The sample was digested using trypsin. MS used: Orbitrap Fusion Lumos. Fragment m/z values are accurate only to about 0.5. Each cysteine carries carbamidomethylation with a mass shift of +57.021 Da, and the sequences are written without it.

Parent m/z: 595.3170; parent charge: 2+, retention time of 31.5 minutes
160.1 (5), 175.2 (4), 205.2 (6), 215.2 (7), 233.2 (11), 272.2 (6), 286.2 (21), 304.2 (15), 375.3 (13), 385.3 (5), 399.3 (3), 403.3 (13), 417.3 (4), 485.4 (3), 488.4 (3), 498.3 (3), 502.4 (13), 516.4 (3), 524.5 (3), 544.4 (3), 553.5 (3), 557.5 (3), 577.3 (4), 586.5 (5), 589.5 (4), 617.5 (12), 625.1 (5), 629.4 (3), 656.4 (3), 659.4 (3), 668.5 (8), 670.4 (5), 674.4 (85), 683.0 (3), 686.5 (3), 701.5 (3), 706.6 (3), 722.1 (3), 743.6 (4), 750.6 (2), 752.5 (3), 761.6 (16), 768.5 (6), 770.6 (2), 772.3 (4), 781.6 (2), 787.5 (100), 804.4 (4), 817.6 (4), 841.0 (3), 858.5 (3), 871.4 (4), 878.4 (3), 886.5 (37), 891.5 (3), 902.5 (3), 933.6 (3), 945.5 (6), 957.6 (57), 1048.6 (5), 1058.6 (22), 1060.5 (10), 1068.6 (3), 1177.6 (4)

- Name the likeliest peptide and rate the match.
  MTAVLGDVVER (high)

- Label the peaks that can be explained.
  y1 at 175.2; a2 at 205.2; b2-H2O at 215.2; b2 at 233.2; b3-H2O or y2-H2O at 286.2; b3 or y2 at 304.2; a4 at 375.3; y3 or b4 at 403.3; y4-NH3 at 485.4; a5 at 488.4; b5-H2O at 498.3; y4 at 502.4; b5 at 516.4; p-H2O^2 at 586.5; y5 at 617.5; y6-H2O at 656.4; b7-H2O at 670.4; y6 at 674.4; y7 at 787.5; y8 at 886.5; y9 at 957.6; y10 at 1058.6

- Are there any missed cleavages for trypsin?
  Count: 0.

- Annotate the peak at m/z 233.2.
  Ion b2 is the peak at m/z 233.2: the first 2 residues (MT), charge 1+.